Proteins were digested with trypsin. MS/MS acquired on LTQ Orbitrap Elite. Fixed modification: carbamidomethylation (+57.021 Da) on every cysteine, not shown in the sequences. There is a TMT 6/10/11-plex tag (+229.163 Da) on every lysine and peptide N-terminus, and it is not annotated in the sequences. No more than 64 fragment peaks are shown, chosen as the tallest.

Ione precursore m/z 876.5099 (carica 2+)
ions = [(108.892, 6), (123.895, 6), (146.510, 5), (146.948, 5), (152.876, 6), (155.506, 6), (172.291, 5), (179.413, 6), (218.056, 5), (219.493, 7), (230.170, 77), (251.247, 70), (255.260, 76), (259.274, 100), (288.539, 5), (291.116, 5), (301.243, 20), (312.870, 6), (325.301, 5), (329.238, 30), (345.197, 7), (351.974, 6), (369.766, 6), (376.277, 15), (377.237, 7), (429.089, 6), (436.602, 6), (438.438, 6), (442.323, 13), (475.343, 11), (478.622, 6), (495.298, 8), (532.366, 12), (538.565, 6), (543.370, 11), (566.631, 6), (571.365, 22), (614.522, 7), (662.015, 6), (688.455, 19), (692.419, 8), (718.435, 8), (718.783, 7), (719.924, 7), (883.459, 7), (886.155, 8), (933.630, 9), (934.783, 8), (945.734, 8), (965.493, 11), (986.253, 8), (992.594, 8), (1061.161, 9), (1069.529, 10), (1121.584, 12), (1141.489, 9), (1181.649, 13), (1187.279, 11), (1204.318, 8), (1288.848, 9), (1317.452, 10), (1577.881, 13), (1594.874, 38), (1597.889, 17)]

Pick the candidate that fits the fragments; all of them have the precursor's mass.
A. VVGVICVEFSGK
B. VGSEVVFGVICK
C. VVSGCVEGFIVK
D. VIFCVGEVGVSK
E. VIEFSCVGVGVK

The answer is E.

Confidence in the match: 99%
Assignments: 230.170 -> cleaved tag, 301.243 -> a1, 329.238 -> b1, 376.277 -> y1, 442.323 -> b2, 475.343 -> y2, 532.366 -> y3, 543.370 -> a3, 571.365 -> b3, 688.455 -> y5, 718.435 -> b4, 965.493 -> b6, 1121.584 -> b8, 1181.649 -> y9